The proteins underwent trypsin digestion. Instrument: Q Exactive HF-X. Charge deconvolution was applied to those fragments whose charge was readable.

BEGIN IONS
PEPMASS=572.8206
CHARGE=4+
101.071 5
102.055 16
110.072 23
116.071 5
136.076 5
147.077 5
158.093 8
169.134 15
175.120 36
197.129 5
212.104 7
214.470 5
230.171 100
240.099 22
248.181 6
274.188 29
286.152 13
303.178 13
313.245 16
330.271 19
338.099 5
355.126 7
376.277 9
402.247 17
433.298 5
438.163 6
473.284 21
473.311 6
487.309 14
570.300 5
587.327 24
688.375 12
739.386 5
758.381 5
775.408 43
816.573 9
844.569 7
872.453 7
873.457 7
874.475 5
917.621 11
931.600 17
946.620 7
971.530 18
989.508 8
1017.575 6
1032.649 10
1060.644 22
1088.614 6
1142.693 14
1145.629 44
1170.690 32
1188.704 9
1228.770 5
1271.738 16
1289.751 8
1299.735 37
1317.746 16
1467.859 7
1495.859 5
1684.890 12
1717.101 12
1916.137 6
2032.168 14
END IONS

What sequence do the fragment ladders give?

The neutral mass of the precursor (m/z 572.8206, 4+) is 2287.253 Da.

y-ion ladder, read starting at the C-terminus, from H2O plus a proton (19.018):
y1 175.120: +156.102 = R
y2 303.178: +128.058 = Q
y3 402.247: +99.069 = V
y4 473.284: +71.037 = A
y5 587.327: +114.043 = N
y6 688.375: +101.048 = T
y7 775.408: +87.033 = S
y8 874.475: +99.067 = V
y9 971.530: +97.055 = P
y? 1916.137: +944.607 = a gap, not read here
How far from the last y ion to MH+? 372.12 = a gap, not read here

b ladder, starting at 1.007 for a proton, read from the N-terminus:
b? 1188.704: +1187.697 = a gap, not read here
b? 1317.746: +129.042 = E

Joining the ladders at b 1188.704 and y 1916.137: 815.57 = a gap, not read here

What the steps support is {372.12}{815.57}EPVSTNAVQR; they leave the rest open.

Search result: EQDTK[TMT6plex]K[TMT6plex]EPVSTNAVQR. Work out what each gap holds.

EQD weighs 372.128, for the gap of 372.12.
TK[TMT6plex]K[TMT6plex] weighs 815.563, for the gap of 815.57.
The peptide's calculated mass is 2287.254 Da.

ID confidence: firm, 99%
Labelled peaks: 175.120 [y(1) +R], 303.178 [y(2) +Q], 402.247 [y(3) +V], 473.284 [y(4) +A], 587.327 [y(5) +N], 688.375 [y(6) +T], 775.408 [y(7) +S], 874.475 [y(8) +V], 971.530 [y(9) +P], 1916.137 [y(13)], 1188.704 [b(6)], 1317.746 [b(7) +E], 158.093 [y(1)-NH3], 286.152 [y(2)-NH3], 570.300 [y(5)-NH3], 758.381 [y(7)-NH3], 240.099 [b(2)-H2O], 355.126 [b(3)-H2O], 1170.690 [b(6)-H2O], 1299.735 [b(7)-H2O], 1495.859 [b(9)-H2O], 102.055 [a(1)], 1289.751 [a(7)], 169.134 [int PV-CO], 197.129 [int PV], 487.309 [int K[TMT6plex]E], 816.573 [int TK[TMT6plex]K[TMT6plex]], 844.569 [int K[TMT6plex]K[TMT6plex]E], 931.600 [int DTK[TMT6plex]K[TMT6plex]], 101.071 [Q immonium], 230.171 [cleaved tag]